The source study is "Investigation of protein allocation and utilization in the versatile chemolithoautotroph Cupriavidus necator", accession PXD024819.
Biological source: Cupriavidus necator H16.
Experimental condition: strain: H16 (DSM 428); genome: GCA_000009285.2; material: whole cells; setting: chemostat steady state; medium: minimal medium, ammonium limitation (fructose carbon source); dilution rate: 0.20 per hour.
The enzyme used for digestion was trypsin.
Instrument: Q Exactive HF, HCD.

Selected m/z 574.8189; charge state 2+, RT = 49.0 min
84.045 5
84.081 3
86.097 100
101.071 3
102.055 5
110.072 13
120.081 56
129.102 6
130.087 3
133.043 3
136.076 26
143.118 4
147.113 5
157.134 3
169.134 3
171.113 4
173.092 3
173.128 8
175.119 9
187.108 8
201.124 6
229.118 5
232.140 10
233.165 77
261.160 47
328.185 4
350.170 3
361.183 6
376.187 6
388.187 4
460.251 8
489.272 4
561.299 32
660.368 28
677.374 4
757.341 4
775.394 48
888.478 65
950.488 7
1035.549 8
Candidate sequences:
  LFLDVTVEGR	0.99
Error: -0.4 ppm
Bonds covered: 9 of 9
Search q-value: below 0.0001
Measured neutral mass: 1147.623 Da
Order not shown by the fragments: none
Ions assigned:
84.045,imm(E-H2O)
86.097,imm(L/I)
102.055,imm(E)
120.081,imm(F)
173.128,int. VT-CO
175.119,y1
201.124,int. VT
229.118,int. LD
232.140,y2
233.165,a2
261.160,b2
328.185,int. LDV
361.183,y3
376.187,int. FLD
460.251,y4
489.272,b4
561.299,y5
660.368,y6
775.394,y7
888.478,y8
1035.549,y9